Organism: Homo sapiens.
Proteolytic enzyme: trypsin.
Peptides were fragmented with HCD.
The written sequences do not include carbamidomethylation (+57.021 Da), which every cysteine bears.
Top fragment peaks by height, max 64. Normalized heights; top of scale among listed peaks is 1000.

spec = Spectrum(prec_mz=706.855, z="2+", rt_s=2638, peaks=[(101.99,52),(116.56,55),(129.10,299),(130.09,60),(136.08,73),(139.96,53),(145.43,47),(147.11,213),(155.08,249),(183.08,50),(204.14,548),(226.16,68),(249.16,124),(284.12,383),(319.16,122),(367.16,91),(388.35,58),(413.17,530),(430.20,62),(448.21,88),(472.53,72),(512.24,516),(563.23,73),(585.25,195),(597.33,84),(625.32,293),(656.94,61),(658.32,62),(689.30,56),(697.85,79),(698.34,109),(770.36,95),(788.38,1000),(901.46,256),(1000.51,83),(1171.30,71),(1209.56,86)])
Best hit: PGEEVIPKDEN(deam)GK (99%)
Modifications: deamidation on N11
Chemical formula: C60H97N15O24
Calculated monoisotopic mass: 1411.6831 Da
Share of listed intensity explained: 85%
Observed mass: 1411.695 Da
Stretches of unproven order: P7-K8
Marked peaks: 788.38 y7 | 204.14 y2 | 413.17 b4 | 512.24 b5 | 284.12 b3 | 129.10 y1-H2O | 625.32 b6 | 901.46 y8 | 155.08 b2 | 147.11 y1 | 585.25 internal PKDEN(deam) | 319.16 y3 | 698.34 p-NH3^2 | 770.36 y7-H2O | 448.21 y4 | 1209.56 b11 | 597.33 a6 | 697.85 p-H2O^2 | 563.23 y5 | 226.16 internal PK | 430.20 y4-H2O | 658.32 y12^2 | 130.09 y1-NH3